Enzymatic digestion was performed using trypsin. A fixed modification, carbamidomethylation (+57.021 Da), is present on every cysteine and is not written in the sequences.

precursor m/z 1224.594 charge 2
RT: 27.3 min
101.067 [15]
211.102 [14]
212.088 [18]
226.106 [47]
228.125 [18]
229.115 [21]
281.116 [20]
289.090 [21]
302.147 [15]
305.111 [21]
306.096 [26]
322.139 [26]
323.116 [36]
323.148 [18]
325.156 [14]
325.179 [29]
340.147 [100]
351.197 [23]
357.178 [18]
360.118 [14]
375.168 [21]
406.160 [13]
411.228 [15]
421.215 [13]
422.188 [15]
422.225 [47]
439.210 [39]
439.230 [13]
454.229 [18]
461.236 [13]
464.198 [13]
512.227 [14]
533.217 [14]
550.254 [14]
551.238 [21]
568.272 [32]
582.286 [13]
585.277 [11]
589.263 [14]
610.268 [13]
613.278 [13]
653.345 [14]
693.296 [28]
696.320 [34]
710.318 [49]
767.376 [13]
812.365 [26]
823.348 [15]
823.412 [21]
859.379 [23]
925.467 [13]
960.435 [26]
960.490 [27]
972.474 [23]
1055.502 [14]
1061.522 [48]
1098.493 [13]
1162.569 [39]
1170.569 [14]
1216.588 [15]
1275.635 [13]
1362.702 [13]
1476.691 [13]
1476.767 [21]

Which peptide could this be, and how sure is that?
NPQVEQYLNSLTTHLCQAFGK
Match confidence: near certain, 99%

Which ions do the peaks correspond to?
{"y3+": 351.197, "internal QVE": 357.178, "b4-H2O+": 421.215, "b4+": 439.230, "internal PQVE": 454.229, "internal THLC": 512.227, "b5-H2O+": 550.254, "b5-NH3+": 551.238, "b5+": 568.272, "internal PQVEQ": 582.286, "y6-NH3+": 693.296, "b6+": 696.320, "y6+": 710.318, "y7+": 823.412, "b7+": 859.379, "y8+": 960.490, "b8+": 972.474, "y9+": 1061.522, "y10+": 1162.569, "y11+": 1275.635, "y12+": 1362.702}

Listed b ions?
b4, b5, b6, b7 and b8.

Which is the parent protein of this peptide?
Flavodoxin family protein (EC574_03845, A0A438ZJ45, Helicobacter pylori), residues 174 to 194.

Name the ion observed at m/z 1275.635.
That's y11+ at m/z 1275.635, in other words the last 11 residues (LTTHLCQAFGK), charge 1+.